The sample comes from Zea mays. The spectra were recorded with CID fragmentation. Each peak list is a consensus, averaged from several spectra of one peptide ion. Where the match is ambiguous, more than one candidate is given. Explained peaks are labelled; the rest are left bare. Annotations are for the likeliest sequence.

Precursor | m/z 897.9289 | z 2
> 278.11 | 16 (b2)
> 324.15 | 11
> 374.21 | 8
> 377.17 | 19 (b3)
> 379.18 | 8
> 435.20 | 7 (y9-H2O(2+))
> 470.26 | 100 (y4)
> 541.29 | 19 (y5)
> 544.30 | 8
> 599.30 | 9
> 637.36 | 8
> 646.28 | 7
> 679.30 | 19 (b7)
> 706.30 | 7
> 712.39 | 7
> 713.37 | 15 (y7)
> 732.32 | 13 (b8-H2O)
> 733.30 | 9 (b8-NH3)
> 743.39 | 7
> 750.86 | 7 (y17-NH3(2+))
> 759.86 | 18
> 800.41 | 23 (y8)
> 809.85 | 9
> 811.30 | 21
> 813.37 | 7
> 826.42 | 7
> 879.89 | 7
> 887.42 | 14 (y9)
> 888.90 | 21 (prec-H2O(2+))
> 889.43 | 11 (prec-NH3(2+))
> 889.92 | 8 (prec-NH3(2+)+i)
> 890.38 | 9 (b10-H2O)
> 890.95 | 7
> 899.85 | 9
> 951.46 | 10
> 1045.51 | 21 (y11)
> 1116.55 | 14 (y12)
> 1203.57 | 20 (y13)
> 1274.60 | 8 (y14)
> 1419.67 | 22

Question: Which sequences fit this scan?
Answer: NYVGSASAGTSSTAAPPEK, 0.99

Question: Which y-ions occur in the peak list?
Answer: y4, y5, y7, y8, y9, y11, y12, y13 and y14.

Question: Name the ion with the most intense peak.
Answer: m/z 470.26: y4, the last 4 residues (PPEK), charge 1+.

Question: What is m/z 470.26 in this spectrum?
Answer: m/z 470.26, ion y4, the last 4 residues (PPEK), charge 1+.

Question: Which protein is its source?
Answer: Poly [ADP-ribose] polymerase 1 (PARP1, Q9ZSV1), residues 85 to 103.